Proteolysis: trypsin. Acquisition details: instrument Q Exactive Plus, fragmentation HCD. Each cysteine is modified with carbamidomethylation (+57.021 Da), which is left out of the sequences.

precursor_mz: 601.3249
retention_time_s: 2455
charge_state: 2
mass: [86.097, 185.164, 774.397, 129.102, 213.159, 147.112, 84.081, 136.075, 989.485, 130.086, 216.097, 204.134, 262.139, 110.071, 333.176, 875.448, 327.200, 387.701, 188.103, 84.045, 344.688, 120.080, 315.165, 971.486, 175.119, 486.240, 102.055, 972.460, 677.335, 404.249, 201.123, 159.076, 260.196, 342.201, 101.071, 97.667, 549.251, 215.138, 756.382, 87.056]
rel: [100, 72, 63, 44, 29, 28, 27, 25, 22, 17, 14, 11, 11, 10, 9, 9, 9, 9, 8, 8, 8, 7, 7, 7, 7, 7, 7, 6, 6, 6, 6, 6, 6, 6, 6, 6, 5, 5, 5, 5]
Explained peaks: 84.05 -> imm(E-H2O), 84.08 -> imm(K-NH3), 86.10 -> imm(L/I), 87.06 -> imm(N), 102.06 -> imm(E), 129.10 -> y1-H2O, 130.09 -> y1-NH3, 147.11 -> y1, 185.16 -> a2, 188.10 -> internal NT-CO, 201.12 -> internal LS, 204.13 -> y2, 213.16 -> b2, 216.10 -> internal NT, 315.17 -> internal VNT, 327.20 -> b3, 387.70 -> y8^2+, 404.25 -> y4, 486.24 -> y10-H2O^2+, 756.38 -> y8-H2O, 774.40 -> y8, 875.45 -> y9, 972.46 -> y10-NH3, 989.49 -> y10
Possible sequences: {"IVNTPGSELSGK": "very high, 99%"}
Molecular formula: C51H88N14O19; Theoretical neutral mass: 1200.6350 Da; Share of listed intensity explained: 80%; Bond coverage: 6 of 11; Precursor neutral mass: 1200.635 Da; Order not shown by the fragments: I1-V2, P5-E8, L9-S10